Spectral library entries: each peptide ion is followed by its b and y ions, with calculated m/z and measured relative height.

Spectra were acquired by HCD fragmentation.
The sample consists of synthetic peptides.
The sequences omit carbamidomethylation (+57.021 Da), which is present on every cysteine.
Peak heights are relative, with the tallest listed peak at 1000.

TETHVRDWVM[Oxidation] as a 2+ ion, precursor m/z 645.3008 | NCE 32
166.053(1000) y1
231.098(520) b2
265.122(380) y2
332.145(90) b3
411.202(40) y6(2+)
420.204(330) b7(2+)
451.201(120) y3
469.204(250) b4
479.732(460) y7(2+)
513.244(530) b8(2+)
530.256(460) y8(2+)
562.778(280) b9(2+)
568.273(120) b5
594.777(40) y9(2+)
722.329(380) y5
724.374(90) b6
821.397(580) y6
839.401(470) b7
958.456(290) y7
1025.480(320) b8
1059.504(250) y8
1124.548(250) b9

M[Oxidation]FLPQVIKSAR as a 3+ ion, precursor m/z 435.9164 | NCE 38
175.119(350) y1
231.145(50) y4(2+)
246.156(80) y2
287.687(40) y5(2+)
295.111(140) b2
333.188(580) y3
337.221(30) y6(2+)
401.251(120) y7(2+)
408.195(190) b3
449.777(530) y8(2+)
461.283(1000) y4
505.248(20) b4
506.319(30) y9(2+)
574.367(800) y5
673.436(670) y6
801.494(280) y7
898.547(140) y8

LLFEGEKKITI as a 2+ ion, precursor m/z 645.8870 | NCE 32
132.102(100) y1
227.175(1000) b2
233.150(520) y2
346.234(20) y3
374.244(130) b3
394.747(70) y7(2+)
459.269(140) y8(2+)
473.274(30) b8(2+)
474.329(190) y4
503.286(50) b4
529.816(60) b9(2+)
532.803(840) y9(2+)
580.340(80) b10(2+)
589.345(430) y10(2+)
602.424(190) y5
689.350(40) b6
731.466(40) y6
788.488(350) y7
817.445(40) b7
917.530(230) y8
945.540(210) b8
1058.625(140) b9
1064.599(400) y9
1159.672(20) b10
1177.683(50) y10

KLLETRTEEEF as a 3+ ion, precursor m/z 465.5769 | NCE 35
166.086(1000) y1
242.186(80) b2
355.270(40) b3
371.235(20) b6(2+)
421.758(20) b7(2+)
486.280(90) b8(2+)
550.801(140) b9(2+)
615.322(80) b10(2+)

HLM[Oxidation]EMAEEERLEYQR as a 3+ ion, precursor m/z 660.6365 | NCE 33
175.119(306) y1
251.150(1000) b2
303.178(41) y2
432.738(122) y6(2+)
466.241(204) y3
497.259(469) y7(2+)
527.228(61) b4
561.781(143) y8(2+)
595.283(102) y4
626.302(41) y9(2+)
636.771(20) b10(2+)
658.269(41) b5
661.820(163) y10(2+)
708.367(122) y5
727.341(367) y11(2+)
729.306(41) b6
757.834(82) b12(2+)
791.862(408) y12(2+)
839.366(41) b13(2+)
865.380(653) y13(2+)
903.395(20) b14(2+)
921.922(306) y14(2+)
987.391(41) b8